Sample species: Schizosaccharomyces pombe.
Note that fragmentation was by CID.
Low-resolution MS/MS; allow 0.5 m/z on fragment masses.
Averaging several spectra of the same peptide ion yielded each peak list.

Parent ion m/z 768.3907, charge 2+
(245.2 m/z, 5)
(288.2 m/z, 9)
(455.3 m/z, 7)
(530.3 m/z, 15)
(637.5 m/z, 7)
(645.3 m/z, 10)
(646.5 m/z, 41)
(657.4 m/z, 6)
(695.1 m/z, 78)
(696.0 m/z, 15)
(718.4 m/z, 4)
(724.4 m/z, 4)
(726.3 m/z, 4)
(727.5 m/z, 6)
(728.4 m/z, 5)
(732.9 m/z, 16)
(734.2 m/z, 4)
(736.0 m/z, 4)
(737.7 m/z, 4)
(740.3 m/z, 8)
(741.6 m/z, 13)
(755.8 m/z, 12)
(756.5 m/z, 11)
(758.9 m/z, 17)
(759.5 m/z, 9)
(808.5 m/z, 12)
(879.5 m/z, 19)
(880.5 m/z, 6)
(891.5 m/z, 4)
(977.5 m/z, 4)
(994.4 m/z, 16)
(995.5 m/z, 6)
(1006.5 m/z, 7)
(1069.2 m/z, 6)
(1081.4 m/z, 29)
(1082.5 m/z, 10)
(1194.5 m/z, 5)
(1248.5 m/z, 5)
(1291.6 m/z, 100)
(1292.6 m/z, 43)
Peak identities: 1291.6 = y11; 695.1 = y12++; 1292.6 = y11 isotope; 646.5 = y11++; 1081.4 = y9; 879.5 = y7; 994.4 = y8; 530.3 = y4; 808.5 = y6; 645.3 = y5; 1082.5 = y9 isotope; 759.5 = prec-H2O++; 288.2 = y2; 1006.5 = b9; 637.5 = y11-H2O++; 455.3 = b4; 657.4 = b6; 880.5 = y7 isotope; 995.5 = y8 isotope; 1248.5 = b11; 1194.5 = y10; 245.2 = b2; 977.5 = y8-NH3; 891.5 = b8
Hits:
1. FPPLSDAYDLELR - 99%
Modified residues: none | Elemental formula: C71H106N16O22 | Monoisotopic mass: 1534.7668 Da | Bonds covered: 10 of 12 | From protein: Putative purine nucleoside phosphorylase (SPAC1805.16c, Q9UTG1) | Residues: 178-190